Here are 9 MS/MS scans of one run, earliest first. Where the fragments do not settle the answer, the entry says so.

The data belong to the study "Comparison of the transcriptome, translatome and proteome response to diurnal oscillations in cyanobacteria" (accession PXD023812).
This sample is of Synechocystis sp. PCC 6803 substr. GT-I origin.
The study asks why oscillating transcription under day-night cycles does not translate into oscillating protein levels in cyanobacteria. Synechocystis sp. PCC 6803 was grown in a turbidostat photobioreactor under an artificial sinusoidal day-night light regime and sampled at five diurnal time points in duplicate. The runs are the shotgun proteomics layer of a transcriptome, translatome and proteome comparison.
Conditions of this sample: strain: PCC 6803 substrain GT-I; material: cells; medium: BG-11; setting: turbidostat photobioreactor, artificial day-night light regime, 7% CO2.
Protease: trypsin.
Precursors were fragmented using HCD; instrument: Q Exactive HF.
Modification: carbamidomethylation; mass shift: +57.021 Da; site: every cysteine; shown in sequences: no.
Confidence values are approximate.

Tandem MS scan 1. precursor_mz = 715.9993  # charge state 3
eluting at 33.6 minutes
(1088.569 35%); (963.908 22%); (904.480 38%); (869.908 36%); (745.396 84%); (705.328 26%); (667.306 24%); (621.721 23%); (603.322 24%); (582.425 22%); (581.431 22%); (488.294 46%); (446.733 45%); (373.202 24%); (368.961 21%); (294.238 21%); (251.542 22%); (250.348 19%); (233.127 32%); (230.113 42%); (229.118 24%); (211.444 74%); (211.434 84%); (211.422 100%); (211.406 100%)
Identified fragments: 373.202 (y7++), 446.733 (y8++), 488.294 (y4), 603.322 (y5), 745.396 (y7), 869.908 (y16++)
Best match: FPYTTQTQGN(deam)N(deam)FAADQRGK
Probability correct: 50%
Also possible: FPYTTQ(deam)TQGNN(deam)FAADQRGK 10%; FPYTTQTQ(deam)GNN(deam)FAADQRGK 10%; FPYTTQ(deam)TQGN(deam)NFAADQRGK 10%
Measured neutral mass: 2144.976 Da

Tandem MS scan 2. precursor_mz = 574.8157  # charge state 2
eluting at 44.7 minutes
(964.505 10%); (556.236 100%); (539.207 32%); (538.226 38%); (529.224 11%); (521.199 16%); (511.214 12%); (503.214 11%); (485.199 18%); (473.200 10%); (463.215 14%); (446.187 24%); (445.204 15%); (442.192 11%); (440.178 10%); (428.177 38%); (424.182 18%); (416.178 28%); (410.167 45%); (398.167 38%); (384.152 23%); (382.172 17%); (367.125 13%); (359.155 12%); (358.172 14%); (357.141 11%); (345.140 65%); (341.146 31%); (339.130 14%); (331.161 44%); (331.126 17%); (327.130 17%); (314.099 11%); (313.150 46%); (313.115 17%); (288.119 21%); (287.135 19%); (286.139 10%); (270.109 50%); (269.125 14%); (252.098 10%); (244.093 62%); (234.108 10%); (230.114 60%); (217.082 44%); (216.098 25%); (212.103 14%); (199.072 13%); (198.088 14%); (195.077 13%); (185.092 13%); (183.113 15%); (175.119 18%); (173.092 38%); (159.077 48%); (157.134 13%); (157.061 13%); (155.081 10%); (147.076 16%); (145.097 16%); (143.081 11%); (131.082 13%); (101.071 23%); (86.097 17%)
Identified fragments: none made
Best match: no peptide assigned
Measured neutral mass: 1147.617 Da

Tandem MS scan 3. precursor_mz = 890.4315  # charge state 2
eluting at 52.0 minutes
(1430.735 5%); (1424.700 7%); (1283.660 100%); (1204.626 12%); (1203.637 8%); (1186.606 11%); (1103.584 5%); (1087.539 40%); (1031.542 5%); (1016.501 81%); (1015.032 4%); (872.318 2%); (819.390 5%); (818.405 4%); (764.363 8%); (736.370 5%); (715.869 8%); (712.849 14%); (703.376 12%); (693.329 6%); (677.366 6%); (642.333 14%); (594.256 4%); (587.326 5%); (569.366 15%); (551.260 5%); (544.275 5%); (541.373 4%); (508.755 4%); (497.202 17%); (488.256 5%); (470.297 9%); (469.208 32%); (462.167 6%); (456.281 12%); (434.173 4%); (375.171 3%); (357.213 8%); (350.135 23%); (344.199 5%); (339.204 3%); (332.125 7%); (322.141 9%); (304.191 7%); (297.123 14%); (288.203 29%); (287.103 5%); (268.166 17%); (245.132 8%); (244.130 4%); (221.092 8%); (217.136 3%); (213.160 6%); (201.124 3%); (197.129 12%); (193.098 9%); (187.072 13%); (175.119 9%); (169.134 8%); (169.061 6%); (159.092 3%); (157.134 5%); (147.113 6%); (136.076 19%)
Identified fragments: 136.076 (immonium Y), 169.061 (b2-H2O), 169.134 (PV-CO internal), 175.119 (y1), 187.072 (b2), 193.098 (GY-CO internal), 197.129 (PV internal), 221.092 (GY internal), 268.166 (PVA internal), 288.203 (y2), 322.141 (a3), 332.125 (b3-H2O), 344.199 (FPV internal), 350.135 (b3), 469.208 (a4), 497.202 (b4), 508.755 (y9++), 544.275 (y10++), 594.256 (b5), 642.333 (y12++), 693.329 (b6), 703.376 (y6), 715.869 (y13++), 736.370 (a7), 764.363 (b7), 818.405 (y7), 1016.501 (y9), 1087.539 (y10), 1186.606 (y11), 1283.660 (y12), 1430.735 (y13)
Best match: Q(deam)GYFPVAPTDTAQDIR
Probability correct: 99%
PTMs: deamidation on Q1
Intensity explained: 72%
Organism: Synechocystis sp.
Measured neutral mass: 1778.848 Da
Residues whose order the peaks leave open: Q1-G2, P8-T9, T11-D14

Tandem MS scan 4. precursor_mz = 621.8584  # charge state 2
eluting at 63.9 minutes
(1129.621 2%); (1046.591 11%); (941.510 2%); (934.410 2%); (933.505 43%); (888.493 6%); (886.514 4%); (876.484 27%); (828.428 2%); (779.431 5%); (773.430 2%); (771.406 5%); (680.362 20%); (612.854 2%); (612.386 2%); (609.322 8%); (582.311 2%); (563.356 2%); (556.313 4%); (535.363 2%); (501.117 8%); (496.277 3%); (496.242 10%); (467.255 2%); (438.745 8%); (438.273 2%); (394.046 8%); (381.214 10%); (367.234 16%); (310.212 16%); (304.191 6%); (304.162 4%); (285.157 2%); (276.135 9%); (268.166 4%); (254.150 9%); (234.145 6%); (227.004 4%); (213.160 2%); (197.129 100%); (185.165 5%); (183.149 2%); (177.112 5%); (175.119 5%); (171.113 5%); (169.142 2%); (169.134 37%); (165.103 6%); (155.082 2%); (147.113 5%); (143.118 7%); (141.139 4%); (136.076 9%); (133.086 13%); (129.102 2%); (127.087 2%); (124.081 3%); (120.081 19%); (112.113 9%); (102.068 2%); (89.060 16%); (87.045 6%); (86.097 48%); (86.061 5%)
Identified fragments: 86.097 (immonium L/I), 112.113 (a1), 120.081 (immonium F), 127.087 (GP-CO internal), 129.102 (y1-H2O), 143.118 (GL-CO internal), 147.113 (y1), 155.082 (GP internal), 169.134 (a2), 171.113 (GL internal), 197.129 (b2), 234.145 (y2), 254.150 (GPV internal), 268.166 (LGP internal), 310.212 (b3), 367.234 (b4), 381.214 (y3), 438.745 (y8++), 467.255 (y9++), 496.242 (y4), 496.277 (PVALD internal), 535.363 (a6), 563.356 (b6), 609.322 (y5), 612.854 (p-H2O++), 680.362 (y6), 779.431 (y7), 876.484 (y8), 933.505 (y9), 1046.591 (y10)
Best match: (+26)-IGLGPVALDFSK
Probability correct: 80%
Measured neutral mass: 1241.702 Da

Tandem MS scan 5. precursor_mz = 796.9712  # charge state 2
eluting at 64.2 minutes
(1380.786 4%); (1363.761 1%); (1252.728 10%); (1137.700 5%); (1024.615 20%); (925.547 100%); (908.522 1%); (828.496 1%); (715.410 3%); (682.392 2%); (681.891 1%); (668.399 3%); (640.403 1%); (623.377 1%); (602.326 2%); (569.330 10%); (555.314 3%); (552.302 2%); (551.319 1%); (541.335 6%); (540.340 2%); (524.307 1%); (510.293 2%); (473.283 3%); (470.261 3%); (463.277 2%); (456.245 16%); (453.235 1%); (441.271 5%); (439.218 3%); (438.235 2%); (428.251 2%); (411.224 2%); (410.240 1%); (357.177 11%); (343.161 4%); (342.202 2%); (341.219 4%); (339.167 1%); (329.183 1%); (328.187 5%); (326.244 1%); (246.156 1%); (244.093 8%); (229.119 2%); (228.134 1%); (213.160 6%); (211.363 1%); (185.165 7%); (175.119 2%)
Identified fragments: 175.119 (y1), 185.165 (a2), 213.160 (b2), 228.134 (VQ internal), 229.119 (DL internal), 244.093 (QD internal), 246.156 (y2), 328.187 (DLV internal), 341.219 (b3), 343.161 (VQD internal), 357.177 (QDL internal), 428.251 (a4), 438.235 (b4-H2O), 439.218 (b4-NH3), 456.245 (b4), 463.277 (y8++), 470.261 (LEQV internal), 473.283 (y4), 541.335 (a5), 551.319 (b5-H2O), 552.302 (b5-NH3), 569.330 (b5), 602.326 (y5), 640.403 (a6), 668.399 (b6), 681.891 (y12-H2O++), 682.392 (y12-H2O++ isotope), 715.410 (y6), 828.496 (y7), 908.522 (y8-NH3), 925.547 (y8), 1024.615 (y9), 1137.700 (y10), 1252.728 (y11), 1363.761 (y12-NH3), 1380.786 (y12)
Best match: LVQDLVPILEQVAR
Probability correct: 99%
PTMs: none
Intensity explained: 91%
Organism: Synechocystis sp.
Measured neutral mass: 1591.928 Da
Peptide ends: one end was not made by the enzyme
Residues whose order the peaks leave open: L1-V2, Q11-V12

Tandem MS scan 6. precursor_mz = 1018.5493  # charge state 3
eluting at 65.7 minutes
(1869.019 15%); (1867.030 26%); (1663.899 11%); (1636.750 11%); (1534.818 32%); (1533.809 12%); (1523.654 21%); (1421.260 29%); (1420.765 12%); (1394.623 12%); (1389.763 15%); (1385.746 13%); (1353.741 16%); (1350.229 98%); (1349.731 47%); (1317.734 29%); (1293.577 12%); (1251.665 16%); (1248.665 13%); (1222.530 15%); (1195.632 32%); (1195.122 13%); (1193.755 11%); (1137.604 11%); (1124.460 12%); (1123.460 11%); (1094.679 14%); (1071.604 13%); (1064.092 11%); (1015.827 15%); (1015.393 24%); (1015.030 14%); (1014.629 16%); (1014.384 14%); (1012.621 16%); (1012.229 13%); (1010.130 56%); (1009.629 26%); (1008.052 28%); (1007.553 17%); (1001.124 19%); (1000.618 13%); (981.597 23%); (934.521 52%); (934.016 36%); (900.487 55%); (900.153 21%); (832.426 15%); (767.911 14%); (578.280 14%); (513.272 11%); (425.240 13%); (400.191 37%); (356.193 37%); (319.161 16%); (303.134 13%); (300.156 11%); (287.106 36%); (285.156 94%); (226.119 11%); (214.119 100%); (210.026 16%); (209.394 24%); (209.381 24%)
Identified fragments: 214.119 (b2), 285.156 (b3), 319.161 (y3), 356.193 (b4), 425.240 (PVLD internal), 578.280 (y6), 934.016 (y19++), 934.521 (y19++ isotope), 1007.553 (y20++), 1008.052 (y20++ isotope), 1064.092 (y21++), 1071.604 (y11), 1137.604 (y22++), 1195.122 (y23++), 1195.632 (y23++ isotope), 1251.665 (y24++), 1317.734 (b26++), 1349.731 (y26++), 1350.229 (y26++ isotope), 1420.765 (y28++), 1421.260 (y28++ isotope), 1867.030 (y19)
Best match: NVAAPVLDM(ox)LFPSGTPSRIPILAVTGTN(deam)GK
Probability correct: 85%
PTMs: oxidation on M9 and deamidation on N28
Intensity explained: 49%
Organism: Synechocystis sp.
Measured neutral mass: 3052.626 Da
Residues whose order the peaks leave open: N1-V2, P5-V6, P12-I19, P20-V24, T25-G26, N28-K30

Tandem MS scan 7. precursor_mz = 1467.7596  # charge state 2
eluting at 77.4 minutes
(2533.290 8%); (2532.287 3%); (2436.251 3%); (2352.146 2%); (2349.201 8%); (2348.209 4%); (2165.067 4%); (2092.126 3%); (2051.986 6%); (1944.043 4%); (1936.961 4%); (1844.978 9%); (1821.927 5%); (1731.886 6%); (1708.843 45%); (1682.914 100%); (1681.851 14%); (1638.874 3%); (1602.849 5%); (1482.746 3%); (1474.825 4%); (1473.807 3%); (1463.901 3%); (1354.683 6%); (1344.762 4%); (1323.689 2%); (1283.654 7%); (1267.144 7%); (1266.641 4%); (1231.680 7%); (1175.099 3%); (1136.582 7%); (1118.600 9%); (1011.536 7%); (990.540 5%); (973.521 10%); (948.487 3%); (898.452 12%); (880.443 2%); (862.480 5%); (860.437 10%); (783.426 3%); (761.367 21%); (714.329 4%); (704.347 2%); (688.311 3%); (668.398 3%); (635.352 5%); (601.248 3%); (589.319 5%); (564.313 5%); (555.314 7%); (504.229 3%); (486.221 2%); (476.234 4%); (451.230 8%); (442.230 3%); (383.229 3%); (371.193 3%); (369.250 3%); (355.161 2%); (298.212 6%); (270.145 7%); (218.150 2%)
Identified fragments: 270.145 (b3-H2O), 298.212 (LAI internal), 383.229 (b4-H2O), 451.230 (y3), 504.229 (PCFV internal), 564.313 (y4), 635.352 (y5), 688.311 (PSPCFV internal), 862.480 (y7), 973.521 (y8-NH3), 990.540 (y8), 1118.600 (y9), 1231.680 (y10), 1266.641 (y21++), 1267.144 (y21++ isotope), 1344.762 (y11), 1473.807 (y12), 1602.849 (y13), 1731.886 (y14), 1844.978 (y15), 1944.043 (y16), 2348.209 (y19), 2349.201 (y19 isotope), 2532.287 (y21), 2533.290 (y21 isotope)
Best match: LSSLPSPCFVLEEELLQQNLAIFER with an M+2 precursor
Probability correct: 99%
PTMs: only the fixed ones
Intensity explained: 30%
Organism: Synechocystis sp.
Measured neutral mass: 2933.505 Da (M+2 peak)
Residues whose order the peaks leave open: L1-L4, P5-S6, P7-F9, N19-L20, F23-R25

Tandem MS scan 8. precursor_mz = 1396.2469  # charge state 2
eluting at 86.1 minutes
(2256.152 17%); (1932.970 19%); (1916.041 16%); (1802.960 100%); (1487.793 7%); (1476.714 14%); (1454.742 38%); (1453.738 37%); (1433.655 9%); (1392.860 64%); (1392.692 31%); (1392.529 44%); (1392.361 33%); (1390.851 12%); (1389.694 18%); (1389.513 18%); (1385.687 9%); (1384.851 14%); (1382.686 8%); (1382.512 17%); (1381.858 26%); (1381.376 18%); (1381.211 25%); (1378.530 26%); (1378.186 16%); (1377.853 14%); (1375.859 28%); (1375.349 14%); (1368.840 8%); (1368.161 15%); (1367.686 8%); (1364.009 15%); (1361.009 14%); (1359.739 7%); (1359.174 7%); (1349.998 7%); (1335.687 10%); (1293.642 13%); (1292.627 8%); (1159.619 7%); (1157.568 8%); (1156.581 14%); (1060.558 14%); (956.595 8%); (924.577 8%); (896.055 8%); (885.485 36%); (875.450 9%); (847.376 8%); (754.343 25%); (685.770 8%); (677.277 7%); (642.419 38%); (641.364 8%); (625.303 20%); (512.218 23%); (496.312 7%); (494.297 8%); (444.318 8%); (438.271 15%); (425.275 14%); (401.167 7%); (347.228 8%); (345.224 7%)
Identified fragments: 345.224 (y3), 875.450 (b8), 1060.558 (y9), 1159.619 (y10), 1359.739 (y12), 1487.793 (y13), 1802.960 (y16), 1916.041 (y17)
Best match: LLAVSDEFLPFAQSIVQQMQSLGLR with an M+1 precursor
Probability correct: 90%
PTMs: none
Intensity explained: 15%
Organism: Synechocystis sp.
Measured neutral mass: 2790.479 Da (M+1 peak)
Residues whose order the peaks leave open: L1-F8, P10-A12, S14-I15, Q17-L22, G23-R25

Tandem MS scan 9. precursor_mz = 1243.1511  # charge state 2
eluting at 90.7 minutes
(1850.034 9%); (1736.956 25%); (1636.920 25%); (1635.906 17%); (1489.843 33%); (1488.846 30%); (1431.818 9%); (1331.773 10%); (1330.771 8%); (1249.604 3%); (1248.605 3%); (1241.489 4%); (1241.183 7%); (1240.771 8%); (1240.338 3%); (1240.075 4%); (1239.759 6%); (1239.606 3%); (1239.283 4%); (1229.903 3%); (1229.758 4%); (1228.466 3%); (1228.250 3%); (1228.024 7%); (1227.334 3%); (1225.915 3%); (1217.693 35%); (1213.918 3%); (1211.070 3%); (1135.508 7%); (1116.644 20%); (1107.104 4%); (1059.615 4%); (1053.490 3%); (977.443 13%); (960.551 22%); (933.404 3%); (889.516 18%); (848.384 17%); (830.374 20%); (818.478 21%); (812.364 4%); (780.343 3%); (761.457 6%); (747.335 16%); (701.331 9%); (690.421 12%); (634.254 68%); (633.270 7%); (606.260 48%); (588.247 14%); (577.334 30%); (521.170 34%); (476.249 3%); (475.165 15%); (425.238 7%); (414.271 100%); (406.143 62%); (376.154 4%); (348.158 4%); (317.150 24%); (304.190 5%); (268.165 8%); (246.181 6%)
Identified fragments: 246.181 (y2), 268.165 (PAV internal), 414.271 (y4), 577.334 (y5), 690.421 (y6), 761.457 (y7), 818.478 (y8), 889.516 (y9), 960.551 (y10), 1059.615 (y11), 1116.644 (y12), 1217.693 (y13), 1330.771 (y14), 1331.773 (y14 isotope), 1431.818 (y15), 1488.846 (y16), 1489.843 (y16 isotope), 1635.906 (y17), 1636.920 (y17 isotope), 1736.956 (y18), 1850.034 (y19)
Best match: Q(deam)FMN(deam)LLTFGTITGVAAGALYPAVK
Probability correct: 80%
Also possible: QFMN(deam)LLTFGTITGVAAGALYPAVK with an M+1 precursor 10%
Organism: Synechocystis sp.
Measured neutral mass: 2484.288 Da